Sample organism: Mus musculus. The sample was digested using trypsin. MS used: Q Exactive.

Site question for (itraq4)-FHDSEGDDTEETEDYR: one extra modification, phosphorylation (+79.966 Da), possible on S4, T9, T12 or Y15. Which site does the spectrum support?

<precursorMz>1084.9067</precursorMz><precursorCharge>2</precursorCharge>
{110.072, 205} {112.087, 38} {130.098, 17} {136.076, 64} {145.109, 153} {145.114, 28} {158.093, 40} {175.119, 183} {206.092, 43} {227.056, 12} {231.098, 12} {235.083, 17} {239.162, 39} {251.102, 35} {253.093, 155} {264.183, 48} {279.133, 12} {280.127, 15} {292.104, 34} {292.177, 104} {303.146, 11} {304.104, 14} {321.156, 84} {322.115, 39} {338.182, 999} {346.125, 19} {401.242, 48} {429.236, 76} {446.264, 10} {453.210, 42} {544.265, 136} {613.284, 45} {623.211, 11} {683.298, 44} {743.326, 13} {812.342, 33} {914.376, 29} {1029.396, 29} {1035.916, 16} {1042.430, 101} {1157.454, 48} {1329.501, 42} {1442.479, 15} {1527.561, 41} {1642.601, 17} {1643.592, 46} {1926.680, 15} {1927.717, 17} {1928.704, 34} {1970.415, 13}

What is seen for y8 at 1042.430, y9 at 1157.454 and y11 at 1329.501 fits S4 and does not fit T9. Modification at S4 explains y5 at 683.298, y8 at 1042.430 and y9 at 1157.454; modification at T12 does not. Localization to S4 is in line with y2 at 338.182, y8 at 1042.430 and y9 at 1157.454; localization to Y15 is not. The position is S4, as in (itraq4)-FHDS(ph)EGDDTEETEDYR.

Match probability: 99%
Matched peaks: [(175.119, "y1"), (338.182, "y2"), (453.210, "y3"), (683.298, "y5"), (812.342, "y6"), (1042.430, "y8"), (1157.454, "y9"), (1329.501, "y11"), (292.177, "b1"), (429.236, "b2"), (544.265, "b3"), (158.093, "y1-NH3"), (321.156, "y2-NH3"), (1527.561, "y13-H3PO4"), (1642.601, "y14-H3PO4"), (613.284, "b4-H3PO4"), (914.376, "b7-H3PO4"), (1029.396, "b8-H3PO4"), (264.183, "a1"), (401.242, "a2"), (1035.916, "parent-H3PO4^2+"), (231.098, "int. TE"), (253.093, "int. HD"), (346.125, "int. DTE"), (110.072, "H immonium"), (112.087, "R-NH3 immonium"), (136.076, "Y immonium"), (145.109, "cleaved tag")]